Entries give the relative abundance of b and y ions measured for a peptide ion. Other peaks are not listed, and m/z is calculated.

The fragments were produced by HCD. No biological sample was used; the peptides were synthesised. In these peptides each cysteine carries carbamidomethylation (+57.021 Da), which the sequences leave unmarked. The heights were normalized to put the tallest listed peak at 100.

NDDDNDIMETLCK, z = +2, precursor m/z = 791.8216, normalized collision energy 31
```text
> 147.113   12.83 (y1)
> 230.077   43.65 (b2)
> 307.143   76.71 (y2)
> 345.104   18.03 (b3)
> 420.228   26.27 (y3)
> 460.131   24.87 (b4)
> 521.275   55.08 (y4)
> 574.174   3.10 (b5)
> 650.318   44.78 (y5)
> 689.201   12.67 (b6)
> 781.358   100.00 (y6)
> 802.285   3.49 (b7)
> 894.442   36.38 (y7)
> 1009.469   25.66 (y8)
> 1123.512   20.65 (y9)
> 1238.539   18.13 (y10)
> 1353.566   22.08 (y11)
> 1468.593   3.47 (y12)
```

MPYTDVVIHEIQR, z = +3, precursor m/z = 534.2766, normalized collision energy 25
```text
> 175.119   2.36 (y1)
> 229.101   4.06 (b2)
> 341.685   7.30 (y5²⁺)
> 392.164   3.46 (b3)
> 398.227   4.18 (y6²⁺)
> 416.262   1.70 (y3)
> 447.761   1.54 (y7²⁺)
> 497.296   5.66 (y8²⁺)
> 528.763   2.79 (b9²⁺)
> 545.304   6.46 (y4)
> 554.809   6.79 (y9²⁺)
> 605.333   23.82 (y10²⁺)
> 608.238   1.06 (b5)
> 682.363   11.36 (y5)
> 686.865   42.09 (y11²⁺)
> 707.307   1.46 (b6)
> 735.391   100.00 (y12²⁺)
> 795.447   6.77 (y6)
> 806.375   3.33 (b7)
> 894.516   1.77 (y7)
> 1209.659   1.08 (y10)
```

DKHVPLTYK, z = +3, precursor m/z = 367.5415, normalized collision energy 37
```text
> 147.113   100.00 (y1)
> 191.098   19.81 (b3²⁺)
> 244.129   27.81 (b2)
> 289.158   2.08 (b5²⁺)
> 310.176   92.24 (y2)
> 311.184   27.05 (y5²⁺)
> 381.188   47.75 (b3)
> 411.224   72.07 (y3)
> 429.248   9.57 (y7²⁺)
> 480.257   22.18 (b4)
> 524.308   34.01 (y4)
> 577.309   1.57 (b5)
> 621.361   19.71 (y5)
```

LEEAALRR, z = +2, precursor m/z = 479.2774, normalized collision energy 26
```text
> 175.119   51.22 (y1)
> 243.134   38.13 (b2)
> 293.693   41.19 (y5²⁺)
> 358.214   100.00 (y6²⁺)
> 372.177   13.87 (b3)
> 422.735   20.64 (y7²⁺)
> 443.214   2.46 (b4)
> 444.304   7.18 (y3)
> 514.251   2.16 (b5)
> 515.341   7.06 (y4)
> 586.378   11.24 (y5)
> 715.421   17.50 (y6)
> 783.436   33.52 (b7)
> 844.464   5.90 (y7)
```

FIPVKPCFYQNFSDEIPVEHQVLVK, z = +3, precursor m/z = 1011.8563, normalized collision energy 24
```text
> 147.113   3.08 (y1)
> 261.160   13.73 (b2)
> 358.213   3.10 (b3)
> 457.281   3.02 (b4)
> 524.811   53.08 (y9²⁺)
> 581.353   10.17 (y10²⁺)
> 723.451   3.12 (y6)
> 872.414   3.57 (b14²⁺)
> 936.935   15.41 (b15²⁺)
> 993.477   22.74 (b16²⁺)
> 1048.615   100.00 (y9)
> 1225.096   76.95 (y20²⁺)
> 1280.650   4.44 (b10)
> 1289.144   12.56 (y21²⁺)
> 1338.678   9.50 (y22²⁺)
> 1387.205   55.97 (y23²⁺)
> 1394.693   10.07 (b11)
> 1394.694   10.07 (b23²⁺)
> 1492.801   4.77 (y13)
```